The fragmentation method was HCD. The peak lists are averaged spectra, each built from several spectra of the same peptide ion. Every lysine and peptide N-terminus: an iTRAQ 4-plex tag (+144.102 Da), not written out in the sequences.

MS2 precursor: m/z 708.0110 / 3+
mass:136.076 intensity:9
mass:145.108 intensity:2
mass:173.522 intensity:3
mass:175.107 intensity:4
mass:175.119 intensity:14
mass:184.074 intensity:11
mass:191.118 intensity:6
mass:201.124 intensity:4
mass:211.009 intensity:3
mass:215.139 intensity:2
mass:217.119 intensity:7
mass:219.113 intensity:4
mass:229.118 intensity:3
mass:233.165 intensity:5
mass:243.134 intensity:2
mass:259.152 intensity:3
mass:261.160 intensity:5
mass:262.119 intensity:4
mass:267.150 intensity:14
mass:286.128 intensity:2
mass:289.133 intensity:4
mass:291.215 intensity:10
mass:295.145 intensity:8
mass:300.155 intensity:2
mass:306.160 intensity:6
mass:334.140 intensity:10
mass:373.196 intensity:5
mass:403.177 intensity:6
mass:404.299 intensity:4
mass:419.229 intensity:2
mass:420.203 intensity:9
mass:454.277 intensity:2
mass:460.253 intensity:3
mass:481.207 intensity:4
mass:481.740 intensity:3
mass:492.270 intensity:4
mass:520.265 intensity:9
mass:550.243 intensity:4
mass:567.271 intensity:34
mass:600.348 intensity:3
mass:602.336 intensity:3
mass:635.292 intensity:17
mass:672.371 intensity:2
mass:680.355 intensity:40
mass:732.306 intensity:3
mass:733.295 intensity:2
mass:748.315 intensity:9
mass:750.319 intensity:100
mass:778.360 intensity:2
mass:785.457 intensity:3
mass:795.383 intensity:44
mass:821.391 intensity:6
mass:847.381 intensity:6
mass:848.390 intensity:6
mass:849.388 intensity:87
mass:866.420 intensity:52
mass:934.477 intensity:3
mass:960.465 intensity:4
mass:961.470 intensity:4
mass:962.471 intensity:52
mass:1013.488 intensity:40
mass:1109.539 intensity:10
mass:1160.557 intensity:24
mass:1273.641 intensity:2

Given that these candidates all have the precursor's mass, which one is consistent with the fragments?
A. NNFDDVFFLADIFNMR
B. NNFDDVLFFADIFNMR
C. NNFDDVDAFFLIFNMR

B, which is NNFDDVLFFADIFNMR. b and y ions that find a matching peak: 14 for A, 18 for B and 12 for C.

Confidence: 99%
Fragment annotation: tag ion (145.11) | y1 (175.12) | int FA-CO (191.12) | int DI-CO (201.12) | int FA (219.11) | int DI (229.12) | int LF-CO (233.17) | b1 (259.15) | int LF (261.16) | int NF (262.12) | int FF-CO (267.15) | y2-NH3 (289.13) | int FF (295.15) | int ADI (300.16) | y2 (306.16) | int FAD (334.14) | b2 (373.20) | y3-NH3 (403.18) | y3 (420.20) | int FFAD (481.21) | a3 (492.27) | b3 (520.27) | y4-NH3 (550.24) | y4 (567.27) | b4 (635.29) | y5 (680.36) | b5-H2O (732.31) | b5-NH3 (733.30) | b5 (750.32) | y6-NH3 (778.36) | y6 (795.38) | a6 (821.39) | b6 (849.39) | y7 (866.42) | a7 (934.48) | b7 (962.47) | y8 (1013.49) | b8 (1109.54) | y9 (1160.56) | y10 (1273.64)